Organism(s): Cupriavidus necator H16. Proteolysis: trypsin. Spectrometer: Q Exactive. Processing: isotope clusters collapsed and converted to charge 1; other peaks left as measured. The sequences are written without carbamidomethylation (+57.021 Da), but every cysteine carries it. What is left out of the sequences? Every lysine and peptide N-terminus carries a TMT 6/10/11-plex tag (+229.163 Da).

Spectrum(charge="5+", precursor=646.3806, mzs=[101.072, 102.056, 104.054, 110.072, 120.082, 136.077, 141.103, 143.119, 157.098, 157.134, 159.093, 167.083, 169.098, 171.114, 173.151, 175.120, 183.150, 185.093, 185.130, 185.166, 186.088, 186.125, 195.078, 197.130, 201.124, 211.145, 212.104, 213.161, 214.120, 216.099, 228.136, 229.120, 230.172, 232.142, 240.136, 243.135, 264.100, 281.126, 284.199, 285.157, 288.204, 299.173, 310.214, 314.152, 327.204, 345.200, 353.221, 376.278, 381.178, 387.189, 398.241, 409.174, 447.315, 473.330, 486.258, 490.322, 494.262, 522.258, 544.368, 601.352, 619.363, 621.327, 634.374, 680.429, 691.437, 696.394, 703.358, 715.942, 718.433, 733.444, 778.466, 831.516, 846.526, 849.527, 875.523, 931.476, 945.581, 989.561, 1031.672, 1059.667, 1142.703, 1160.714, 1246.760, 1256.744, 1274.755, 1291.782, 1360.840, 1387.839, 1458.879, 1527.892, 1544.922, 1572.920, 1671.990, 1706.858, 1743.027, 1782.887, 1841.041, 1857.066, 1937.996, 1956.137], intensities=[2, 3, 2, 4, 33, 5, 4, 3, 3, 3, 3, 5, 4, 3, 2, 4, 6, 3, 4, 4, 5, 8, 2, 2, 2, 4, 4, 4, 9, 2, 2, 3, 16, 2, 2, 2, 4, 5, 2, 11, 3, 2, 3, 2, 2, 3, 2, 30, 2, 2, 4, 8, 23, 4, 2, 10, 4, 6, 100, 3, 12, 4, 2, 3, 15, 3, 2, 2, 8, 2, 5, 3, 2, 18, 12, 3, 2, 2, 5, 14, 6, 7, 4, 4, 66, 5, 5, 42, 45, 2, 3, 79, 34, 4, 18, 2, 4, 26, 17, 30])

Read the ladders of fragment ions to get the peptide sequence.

The uncharged mass of the precursor at m/z 646.3806 (5+) is 3226.867 Da.

The y ions, taken from the C-terminus, build up from water plus a proton (19.018):
y1 376.278: +357.260 = K(+229.16)
y2 447.315: +71.037 = A
y3 544.368: +97.053 = P
y4 691.437: +147.069 = F
y5 778.466: +87.029 = S
y6 875.523: +97.057 = P
y7 989.561: +114.038 = N
y ion 1841.041: +851.480 = a gap (residues unknown)
Gap from the last y ion to MH+: 1386.83 = a gap (residues unknown)

b-ion ladder, read starting at the N-terminus, from a single proton (1.007):
b1 345.200: +344.193 = D with the terminal +229.16
b3 849.527: +504.327 = a gap that fits F + K(+229.16) (order open)
b5 1059.667: +210.140 = a gap that fits L/I + P (order open)
b6 1160.714: +101.047 = T
b7 1274.755: +114.041 = N
b8 1387.839: +113.084 = L/I
b9 1458.879: +71.040 = A
b10 1572.920: +114.041 = N
b11 1671.990: +99.070 = V
b12 1743.027: +71.037 = A
b13 1857.066: +114.039 = N
b14 1956.137: +99.071 = V

Given the precursor mass, the b ion at 1956.137 and the y ion at 989.561 break bonds that are 283.18 apart: a gap (residues unknown)

So far the sequence reads D[504.327][210.140]TNLANVANV[283.18]NPSFPAK, with masses in place of the unread parts. Mass does not tell L from I, so L stands for either.

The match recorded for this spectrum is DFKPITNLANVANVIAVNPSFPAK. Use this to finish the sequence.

- FK[+229.1629]: calculated 504.326, observed 504.327
- PI: calculated 210.137, observed 210.140
- IAV: calculated 283.190, observed 283.18
Peptide mass: 3226.869 Da (calculated).

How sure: very strong
Marked peaks: 120.082 (imm F) | 141.103 (PA-CO internal) | 143.119 (VA-CO internal) | 157.098 (PS-CO internal) | 157.134 (LA-CO internal) | 167.083 (PS-H2O internal) | 169.098 (PA internal) | 171.114 (VA internal) | 183.150 (PI-CO internal) | 185.093 (PS internal) | 185.130 (LA internal) | 185.166 (VI-CO internal) | 186.088 (AN internal) | 186.125 (NV-CO internal) | 211.145 (PI internal) | 212.104 (NP internal) | 213.161 (VI internal) | 214.120 (NV internal) | 216.099 (TN internal) | 228.136 (NL internal) | 230.172 (intact tag) | 284.199 (VIA internal) | 285.157 (ANV internal) | 299.173 (NLA internal) | 327.204 (NVI internal) | 345.200 (b1) | 376.278 (y1) | 398.241 (LANV internal) | 447.315 (y2) | 544.368 (y3) | 691.437 (y4) | 778.466 (y5) | 831.516 (b3-H2O) | 849.527 (b3) | 875.523 (y6) | 989.561 (y7) | 1031.672 (a5) | 1059.667 (b5) | 1142.703 (b6-H2O) | 1160.714 (b6) | 1246.760 (a7) | 1256.744 (b7-H2O) | 1274.755 (b7) | 1387.839 (b8) | 1458.879 (b9) | 1544.922 (a10) | 1572.920 (b10) | 1671.990 (b11) | 1743.027 (b12) | 1841.041 (y16) | 1857.066 (b13) | 1956.137 (b14)